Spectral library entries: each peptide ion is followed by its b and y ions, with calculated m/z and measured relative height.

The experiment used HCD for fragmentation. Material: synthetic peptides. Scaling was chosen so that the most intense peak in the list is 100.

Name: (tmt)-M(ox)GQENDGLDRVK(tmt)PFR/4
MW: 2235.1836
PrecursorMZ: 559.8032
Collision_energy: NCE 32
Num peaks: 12
175.119 9 y1
344.561 20 y6 3+
438.287 3 y5 2+
439.605 100 y9 3+
515.961 11 y11 3+
562.286 6 b3
620.669 6 y14 3+
658.904 6 y9 2+
688.031 6 b14 3+
691.328 3 b4
773.439 3 y11 2+
920.398 9 b6

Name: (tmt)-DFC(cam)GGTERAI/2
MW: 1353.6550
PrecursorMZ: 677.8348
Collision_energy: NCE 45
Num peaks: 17
132.102 15 y1
203.139 9 y2
345.197 100 b1
359.240 25 y3
488.283 6 y4
492.266 30 b2
576.769 5 b8 2+
589.330 2 y5
646.352 3 y6
652.296 19 b3
703.373 7 y7
709.318 15 b4
766.339 25 b5
863.404 5 y8
867.387 11 b6
996.429 7 b7
1010.472 18 y9

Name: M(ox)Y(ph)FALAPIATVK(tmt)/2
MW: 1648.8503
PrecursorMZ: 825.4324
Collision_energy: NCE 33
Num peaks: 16
376.276 41 y1
391.072 22 b2
429.287 2 y6 2+
475.344 9 y2
538.141 22 b3
576.392 13 y3
609.178 21 b4
647.429 15 y4
722.262 10 b5
760.513 5 y5
793.299 7 b6
857.566 100 y6
928.603 30 y7
1041.687 8 y8
1112.724 4 y9
1259.792 2 y10

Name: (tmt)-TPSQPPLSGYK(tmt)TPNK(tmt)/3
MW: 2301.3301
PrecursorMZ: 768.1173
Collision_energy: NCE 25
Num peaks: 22
331.218 66 b1
376.276 3 y1
515.303 3 b3
523.342 5 y5 2+
587.371 18 y3
604.874 3 y6 2+
633.385 6 y7 2+
643.361 29 b4
676.901 6 y8 2+
688.419 11 y4
740.414 2 b5
781.969 5 y10 2+
807.966 18 b11 2+
830.495 60 y11 2+
858.490 24 b12 2+
894.525 3 y12 2+
938.041 3 y13 2+
950.551 3 b7
964.038 3 b14 2+
986.567 100 y14 2+
1037.583 13 b8
1562.931 2 y10